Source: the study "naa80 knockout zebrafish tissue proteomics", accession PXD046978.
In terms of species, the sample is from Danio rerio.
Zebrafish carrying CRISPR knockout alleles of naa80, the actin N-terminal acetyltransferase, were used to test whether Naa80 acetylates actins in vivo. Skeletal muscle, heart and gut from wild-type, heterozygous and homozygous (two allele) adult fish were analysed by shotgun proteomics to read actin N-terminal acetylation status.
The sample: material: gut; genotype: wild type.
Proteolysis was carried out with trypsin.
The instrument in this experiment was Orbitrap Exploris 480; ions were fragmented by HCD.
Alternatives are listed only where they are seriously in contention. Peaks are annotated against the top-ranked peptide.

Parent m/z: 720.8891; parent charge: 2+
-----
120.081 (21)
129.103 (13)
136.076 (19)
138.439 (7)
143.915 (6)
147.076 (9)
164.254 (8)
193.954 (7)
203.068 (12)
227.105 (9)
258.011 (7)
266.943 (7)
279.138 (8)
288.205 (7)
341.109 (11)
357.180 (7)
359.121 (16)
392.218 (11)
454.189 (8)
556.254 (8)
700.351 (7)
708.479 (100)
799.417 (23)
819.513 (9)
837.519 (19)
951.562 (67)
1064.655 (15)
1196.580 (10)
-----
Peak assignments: y2 +LR (288.205); y6 (708.479); y7 +E (837.519); y8 +N (951.562); y9 +I (1064.655); b2 +SD (203.068); y7-18 (819.513); b4-18 (359.121); internal-EP (227.105); internal-INE (357.180)
Candidates, best first:
- SDSSINEPPLILR (prob. 99%)
Modified residues: none; Chemical formula: C62H105N17O22; Theoretical neutral mass: 1439.7620 Da; Error: +1.1 ppm; Share of listed intensity explained: 58%; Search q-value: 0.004; Taxon: Danio rerio; Neutral mass: 1439.764 Da; Peptide ends: one end was not made by the enzyme; Order not shown by the fragments: S1-D2, P8-I11, L12-R13